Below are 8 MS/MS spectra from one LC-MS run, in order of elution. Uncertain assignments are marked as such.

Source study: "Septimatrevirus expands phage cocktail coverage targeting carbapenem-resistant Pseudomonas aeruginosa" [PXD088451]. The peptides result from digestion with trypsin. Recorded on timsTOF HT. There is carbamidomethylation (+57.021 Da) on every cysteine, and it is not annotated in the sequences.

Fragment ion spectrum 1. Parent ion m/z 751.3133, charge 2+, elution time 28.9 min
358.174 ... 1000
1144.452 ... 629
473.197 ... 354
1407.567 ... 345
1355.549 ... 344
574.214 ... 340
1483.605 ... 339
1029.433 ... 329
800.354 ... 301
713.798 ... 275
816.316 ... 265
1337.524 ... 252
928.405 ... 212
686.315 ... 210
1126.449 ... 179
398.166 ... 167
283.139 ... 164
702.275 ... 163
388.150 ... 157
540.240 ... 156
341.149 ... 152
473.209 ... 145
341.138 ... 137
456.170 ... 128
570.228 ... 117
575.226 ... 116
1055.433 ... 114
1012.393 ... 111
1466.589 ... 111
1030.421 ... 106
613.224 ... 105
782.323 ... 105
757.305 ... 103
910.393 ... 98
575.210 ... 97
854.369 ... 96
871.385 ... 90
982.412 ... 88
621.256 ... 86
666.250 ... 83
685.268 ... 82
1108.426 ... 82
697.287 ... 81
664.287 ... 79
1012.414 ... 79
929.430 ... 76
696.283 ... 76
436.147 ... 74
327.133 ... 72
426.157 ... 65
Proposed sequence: GGDASGEGANGGVDPNAG
Probability correct: 0.90
Formula: C57H88N20O28 | Precursor error: +2.9 ppm | Residues whose order the peaks leave open: G1-S5, G6-E7, G11-V13, P15-N16, A17-G18
Fragment annotation: 327.133 [int. DPN]; 341.149 [y(4)-NH3]; 358.174 [y(4)]; 388.150 [b(5)]; 456.170 [y(5)-NH3]; 473.197 [y(5)]; 574.214 [b(7)]; 613.224 [b(8)-H2O]; 686.315 [y(8)]; 702.275 [b(9)]; 800.354 [y(9)]; 816.316 [b(10)]; 854.369 [y(10)-NH3]; 871.385 [y(10)]; 910.393 [y(11)-H2O]; 928.405 [y(11)]; 1012.393 [b(13)-NH3]; 1029.433 [b(13)]; 1126.449 [b(14)-H2O]; 1144.452 [b(14)]; 1337.524 [b(16)-H2O]; 1355.549 [b(16)]

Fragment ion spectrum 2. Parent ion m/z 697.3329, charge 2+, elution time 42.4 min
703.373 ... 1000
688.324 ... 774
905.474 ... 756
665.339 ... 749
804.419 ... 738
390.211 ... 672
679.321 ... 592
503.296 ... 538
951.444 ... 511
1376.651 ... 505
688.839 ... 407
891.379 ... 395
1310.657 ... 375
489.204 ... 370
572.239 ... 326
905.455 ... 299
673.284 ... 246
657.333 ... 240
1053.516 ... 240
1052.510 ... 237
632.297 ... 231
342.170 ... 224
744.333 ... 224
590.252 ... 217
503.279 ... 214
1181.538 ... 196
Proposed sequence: (+27.99)-VTEMTTAELQSR
Probability correct: 0.35
Fragment annotation: 390.211 [y(3)]; 489.204 [b(4)]; 503.296 [y(4)]; 572.239 [b(5)-H2O]; 590.252 [b(5)]; 673.284 [b(6)-H2O]; 703.373 [y(6)]; 744.333 [b(7)-H2O]; 804.419 [y(7)]; 891.379 [b(8)]; 905.474 [y(8)]

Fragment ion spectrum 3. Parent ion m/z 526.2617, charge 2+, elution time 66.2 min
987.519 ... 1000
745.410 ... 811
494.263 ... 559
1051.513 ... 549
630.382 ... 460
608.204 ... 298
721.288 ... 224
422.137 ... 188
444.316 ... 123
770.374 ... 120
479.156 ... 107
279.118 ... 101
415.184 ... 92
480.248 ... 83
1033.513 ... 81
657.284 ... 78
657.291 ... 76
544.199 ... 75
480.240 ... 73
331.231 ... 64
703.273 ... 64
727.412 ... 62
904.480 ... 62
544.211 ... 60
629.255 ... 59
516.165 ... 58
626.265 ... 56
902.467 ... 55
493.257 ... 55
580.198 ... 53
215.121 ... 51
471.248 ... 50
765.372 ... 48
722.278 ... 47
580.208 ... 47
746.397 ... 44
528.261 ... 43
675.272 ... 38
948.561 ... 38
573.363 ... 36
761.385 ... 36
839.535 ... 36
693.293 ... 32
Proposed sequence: (+27.99)-MFDGELIAK
Probability correct: 0.85
Formula: C47H74N10O15S | Precursor error: +3.1 ppm | Residues whose order the peaks leave open: M1-F2, I7-K9
Fragment annotation: 279.118 [a(2)]; 331.231 [y(3)]; 415.184 [int. DGEL]; 422.137 [b(3)]; 444.316 [y(4)]; 479.156 [b(4)]; 573.363 [y(5)]; 580.208 [a(5)]; 608.204 [b(5)]; 630.382 [y(6)]; 693.293 [a(6)]; 703.273 [b(6)-H2O]; 721.288 [b(6)]; 727.412 [y(7)-H2O]; 745.410 [y(7)]; 1051.513 [prec]

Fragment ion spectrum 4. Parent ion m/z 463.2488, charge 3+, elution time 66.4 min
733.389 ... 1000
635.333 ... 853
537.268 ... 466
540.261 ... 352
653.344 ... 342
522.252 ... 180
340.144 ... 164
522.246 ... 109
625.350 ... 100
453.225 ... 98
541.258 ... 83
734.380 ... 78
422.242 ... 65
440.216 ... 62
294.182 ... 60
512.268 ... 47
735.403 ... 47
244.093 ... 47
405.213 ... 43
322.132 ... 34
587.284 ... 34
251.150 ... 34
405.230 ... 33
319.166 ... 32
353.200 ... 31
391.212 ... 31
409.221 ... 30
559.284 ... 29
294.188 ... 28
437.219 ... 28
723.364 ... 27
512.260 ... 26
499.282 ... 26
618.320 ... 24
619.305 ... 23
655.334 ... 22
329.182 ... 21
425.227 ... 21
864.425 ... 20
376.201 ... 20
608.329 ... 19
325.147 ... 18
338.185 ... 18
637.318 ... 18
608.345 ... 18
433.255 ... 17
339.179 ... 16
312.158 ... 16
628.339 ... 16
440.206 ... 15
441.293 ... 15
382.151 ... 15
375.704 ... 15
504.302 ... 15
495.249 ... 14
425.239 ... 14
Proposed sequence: MAHLSLPVDQFK picked at isotope +2
Probability correct: 0.99
Formula: C63H100N16O17S | Residues whose order the peaks leave open: M1-H3, F11-K12
Fragment annotation: 244.093 [int. DQ]; 251.150 [int. HL]; 294.182 [y(2)]; 312.158 [int. PVD]; 322.132 [b(3)-H2O]; 338.185 [int. HLS]; 340.144 [b(3)]; 375.704 [b(7)++]; 405.213 [y(3)-NH3]; 409.221 [int. AHLS]; 422.242 [y(3)]; 425.239 [b(8)++]; 440.216 [int. PVDQ]; 453.225 [b(4)]; 512.268 [a(5)]; 522.252 [b(5)-H2O]; 537.268 [y(4)]; 540.261 [b(5)]; 587.284 [int. PVDQF]; 618.320 [y(5)-H2O]; 619.305 [y(5)-NH3]; 625.350 [a(6)]; 635.333 [b(6)-H2O]; 653.344 [b(6)]; 733.389 [y(6)]

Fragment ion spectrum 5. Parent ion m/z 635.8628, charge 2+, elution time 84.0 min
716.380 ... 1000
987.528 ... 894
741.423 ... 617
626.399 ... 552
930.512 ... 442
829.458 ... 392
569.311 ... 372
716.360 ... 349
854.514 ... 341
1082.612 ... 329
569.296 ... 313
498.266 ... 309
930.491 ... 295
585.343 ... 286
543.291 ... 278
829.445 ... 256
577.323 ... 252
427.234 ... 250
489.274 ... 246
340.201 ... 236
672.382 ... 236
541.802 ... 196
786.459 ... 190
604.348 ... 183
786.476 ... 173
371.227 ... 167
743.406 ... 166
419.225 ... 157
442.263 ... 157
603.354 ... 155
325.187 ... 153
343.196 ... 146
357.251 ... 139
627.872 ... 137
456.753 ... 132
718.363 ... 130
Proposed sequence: VAIGTLFAASLAH
Probability correct: 0.99
Formula: C59H95N15O16 | Precursor error: +2.3 ppm | Residues whose order the peaks leave open: V1-I3, L11-H13
Fragment annotation: 340.201 [y(3)]; 427.234 [y(4)]; 442.263 [b(5)]; 456.753 [y(9)-H2O++]; 498.266 [y(5)]; 541.802 [y(11)-H2O++]; 569.311 [y(6)]; 577.323 [y(12)-H2O++]; 716.380 [y(7)]; 829.458 [y(8)]; 930.512 [y(9)]; 987.528 [y(10)]; 1082.612 [y(11)-H2O]

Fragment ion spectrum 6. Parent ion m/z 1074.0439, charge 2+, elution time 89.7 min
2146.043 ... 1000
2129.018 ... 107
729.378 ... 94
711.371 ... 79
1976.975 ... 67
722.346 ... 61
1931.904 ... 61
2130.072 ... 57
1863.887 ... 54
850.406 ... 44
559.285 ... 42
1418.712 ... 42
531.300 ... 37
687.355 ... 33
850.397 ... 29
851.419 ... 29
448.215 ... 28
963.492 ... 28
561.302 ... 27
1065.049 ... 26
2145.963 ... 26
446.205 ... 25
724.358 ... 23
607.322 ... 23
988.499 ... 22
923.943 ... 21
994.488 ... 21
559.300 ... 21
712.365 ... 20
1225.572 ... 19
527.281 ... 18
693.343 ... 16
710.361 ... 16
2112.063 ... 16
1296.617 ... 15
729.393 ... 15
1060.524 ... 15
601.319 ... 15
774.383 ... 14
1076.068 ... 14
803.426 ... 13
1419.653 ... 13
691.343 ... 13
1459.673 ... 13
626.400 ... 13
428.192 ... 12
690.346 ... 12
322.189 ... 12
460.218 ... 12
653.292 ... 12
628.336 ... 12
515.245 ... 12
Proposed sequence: ITMNVQSFDFIQN(+0.98)GEVFR picked at isotope +1
Probability correct: 0.75
Fragment annotation: 322.189 [y(2)]; 460.218 [b(4)]; 531.300 [a(5)]; 559.285 [b(5)]; 607.322 [y(5)]; 687.355 [b(6)]; 722.346 [y(6)]; 774.383 [b(7)]; 850.406 [y(7)]; 963.492 [y(8)]; 1225.572 [y(10)]; 1296.617 [b(11)]; 1459.673 [y(12)]; 1931.904 [y(16)]

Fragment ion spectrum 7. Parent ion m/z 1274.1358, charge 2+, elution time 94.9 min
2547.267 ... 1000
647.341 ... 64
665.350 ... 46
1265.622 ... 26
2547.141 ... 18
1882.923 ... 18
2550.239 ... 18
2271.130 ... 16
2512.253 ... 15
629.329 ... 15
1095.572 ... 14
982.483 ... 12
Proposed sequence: YLSVTTPYGISVSDWIEQTYPK
Probability correct: 0.60
Fragment annotation: 647.341 [b(6)-H2O]; 665.350 [b(6)]; 982.483 [b(9)]; 1095.572 [b(10)]; 1265.622 [prec-NH3++]; 1882.923 [y(16)]; 2271.130 [y(20)]; 2547.267 [prec]

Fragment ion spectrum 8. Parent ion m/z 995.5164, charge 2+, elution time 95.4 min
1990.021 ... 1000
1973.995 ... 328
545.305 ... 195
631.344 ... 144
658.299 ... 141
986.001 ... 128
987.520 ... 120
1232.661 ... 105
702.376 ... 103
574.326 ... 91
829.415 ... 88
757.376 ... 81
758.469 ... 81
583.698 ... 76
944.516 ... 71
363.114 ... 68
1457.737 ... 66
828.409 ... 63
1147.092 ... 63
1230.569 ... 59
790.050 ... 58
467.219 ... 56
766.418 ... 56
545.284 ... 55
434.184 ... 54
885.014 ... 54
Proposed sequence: ESIEAQVAAFLQAGGEIQK picked at isotope +1
Probability correct: 0.80
Not ruled out: ESIEAQVAAFLQ(+0.98)AGGEIQK (0.10)
A deamidated peptide is hard to tell from a heavier isotope of the unmodified one.
Fragment annotation for the first candidate: 574.326 [y(5)]; 631.344 [y(6)]; 658.299 [b(6)]; 702.376 [y(7)]; 757.376 [b(7)]; 828.409 [b(8)]; 829.415 [b(8) iso1]; 986.001 [prec-H2O++]; 1232.661 [y(12)]